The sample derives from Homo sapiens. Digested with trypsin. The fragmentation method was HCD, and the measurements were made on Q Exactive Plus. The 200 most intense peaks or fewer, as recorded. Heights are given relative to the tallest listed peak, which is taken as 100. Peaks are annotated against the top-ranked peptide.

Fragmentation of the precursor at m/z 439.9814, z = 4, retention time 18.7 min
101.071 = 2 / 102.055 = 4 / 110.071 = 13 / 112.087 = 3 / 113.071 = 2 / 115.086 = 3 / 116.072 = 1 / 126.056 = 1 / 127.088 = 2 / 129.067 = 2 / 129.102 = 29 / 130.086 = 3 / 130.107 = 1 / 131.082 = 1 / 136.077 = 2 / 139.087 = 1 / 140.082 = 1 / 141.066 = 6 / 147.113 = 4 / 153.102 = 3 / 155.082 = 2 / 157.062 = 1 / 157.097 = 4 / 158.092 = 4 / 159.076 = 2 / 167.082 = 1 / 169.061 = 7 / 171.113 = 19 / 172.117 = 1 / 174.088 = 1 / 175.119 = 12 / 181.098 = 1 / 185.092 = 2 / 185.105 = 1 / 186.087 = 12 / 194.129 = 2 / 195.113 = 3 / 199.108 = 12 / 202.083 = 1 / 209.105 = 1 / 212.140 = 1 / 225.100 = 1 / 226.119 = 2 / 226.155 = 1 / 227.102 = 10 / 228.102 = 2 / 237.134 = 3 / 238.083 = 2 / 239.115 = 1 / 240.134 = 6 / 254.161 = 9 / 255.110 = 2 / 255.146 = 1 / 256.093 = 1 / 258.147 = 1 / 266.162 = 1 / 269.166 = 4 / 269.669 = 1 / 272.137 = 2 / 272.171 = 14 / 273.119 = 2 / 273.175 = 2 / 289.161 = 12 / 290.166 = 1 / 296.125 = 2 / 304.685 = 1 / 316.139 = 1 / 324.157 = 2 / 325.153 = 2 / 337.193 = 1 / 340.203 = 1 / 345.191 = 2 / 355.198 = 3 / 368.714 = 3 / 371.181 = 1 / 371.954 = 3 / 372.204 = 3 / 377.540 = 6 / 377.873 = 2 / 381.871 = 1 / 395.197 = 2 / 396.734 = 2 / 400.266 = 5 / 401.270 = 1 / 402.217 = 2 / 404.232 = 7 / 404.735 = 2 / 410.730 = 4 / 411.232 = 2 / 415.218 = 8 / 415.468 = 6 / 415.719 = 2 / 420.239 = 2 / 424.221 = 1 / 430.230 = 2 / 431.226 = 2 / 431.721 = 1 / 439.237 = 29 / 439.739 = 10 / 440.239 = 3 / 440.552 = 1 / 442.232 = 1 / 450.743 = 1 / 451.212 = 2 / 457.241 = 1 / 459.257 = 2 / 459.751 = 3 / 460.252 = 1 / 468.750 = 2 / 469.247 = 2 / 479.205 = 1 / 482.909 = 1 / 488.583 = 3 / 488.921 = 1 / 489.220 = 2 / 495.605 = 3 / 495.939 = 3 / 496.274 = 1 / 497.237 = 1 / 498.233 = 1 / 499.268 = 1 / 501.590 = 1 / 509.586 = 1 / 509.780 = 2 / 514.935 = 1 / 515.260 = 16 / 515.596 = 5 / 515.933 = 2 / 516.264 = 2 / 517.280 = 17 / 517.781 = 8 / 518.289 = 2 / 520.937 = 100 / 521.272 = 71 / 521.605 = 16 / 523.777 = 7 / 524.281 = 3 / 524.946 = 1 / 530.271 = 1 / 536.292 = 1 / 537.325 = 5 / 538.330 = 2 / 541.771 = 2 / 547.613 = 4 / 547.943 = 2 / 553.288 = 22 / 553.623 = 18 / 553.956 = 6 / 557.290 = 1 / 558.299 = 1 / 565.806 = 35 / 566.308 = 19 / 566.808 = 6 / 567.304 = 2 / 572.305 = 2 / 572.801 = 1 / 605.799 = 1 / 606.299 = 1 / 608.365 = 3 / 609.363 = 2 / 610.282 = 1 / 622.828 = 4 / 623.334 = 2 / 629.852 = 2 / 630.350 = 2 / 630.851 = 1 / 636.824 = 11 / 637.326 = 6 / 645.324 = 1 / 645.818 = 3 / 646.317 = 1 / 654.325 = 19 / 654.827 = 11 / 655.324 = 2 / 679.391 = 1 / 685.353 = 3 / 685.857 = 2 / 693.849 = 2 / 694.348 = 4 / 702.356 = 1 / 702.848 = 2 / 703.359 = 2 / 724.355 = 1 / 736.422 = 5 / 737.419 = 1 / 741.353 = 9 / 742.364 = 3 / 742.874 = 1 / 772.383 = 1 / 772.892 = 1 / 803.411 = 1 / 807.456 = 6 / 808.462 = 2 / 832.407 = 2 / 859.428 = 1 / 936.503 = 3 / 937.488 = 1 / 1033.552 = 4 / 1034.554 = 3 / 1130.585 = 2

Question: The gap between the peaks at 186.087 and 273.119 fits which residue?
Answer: The gap equals 87.032 and corresponds to serine (S), which has a residue mass of 87.032.

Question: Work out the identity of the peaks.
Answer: 565.806 is y_11 2+; 566.308 is y_11 2+ isotope; 517.280 is y_10 2+; 272.171 is y_2; 110.071 is Imm-H; 175.119 is y_1; 186.087 is b_2; 254.161 is y_2-H2O; 517.781 is y_10 2+ isotope; 169.061 is b_2-NH3; 404.232 is y_8 2+; 807.456 is y_8; 566.808 is y_11 2+ 2nd isotope; 377.540 is y_11 3+; 400.266 is y_3; 537.325 is y_4; 736.422 is y_7; 269.166 is y_4 2+; 1033.552 is y_10; 158.092 is a_2; 102.055 is Imm-E; 368.714 is y_7 2+; 608.365 is y_5; 495.605 is y_14 3+; 112.087 is Imm-R-NH3; 372.204 is y_14 4+ isotope; 371.954 is y_14 4+; 459.751 is y_9-H2O 2+; 936.503 is y_9; 355.198 is PEK internal; 495.939 is y_14 3+ isotope; 1034.554 is y_10 isotope; 468.750 is y_9 2+; 273.119 is b_3; 629.852 is y_12 2+; 377.873 is y_11 3+ isotope; 808.462 is y_8 isotope; 404.735 is y_8 2+ isotope; 345.191 is y_10 3+; 609.363 is y_5 isotope; 324.157 is PPE internal; 538.330 is y_4 isotope; 630.350 is y_12 2+ isotope; 420.239 is y_12 3+; 273.175 is y_2 isotope; 255.110 is b_3-H2O; 304.685 is y_5 2+; 557.290 is y_11-NH3 2+; 610.282 is b_6-NH3; 803.411 is b_8-H2O; 340.203 is y_6 2+; 401.270 is y_3 isotope; 737.419 is y_7 isotope; 460.252 is y_9-H2O 2+ isotope; 497.237 is PEAGAA internal; 255.146 is y_2-NH3; 269.669 is y_4 2+ isotope; 256.093 is b_3-NH3; 630.851 is y_12 2+ 2nd isotope; 496.274 is y_14 3+ 2nd isotope; 724.355 is b_7; 442.232 is SPEK internal

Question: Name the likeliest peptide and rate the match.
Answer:
* ANSPEKPPEAGAAHKPR (0.99)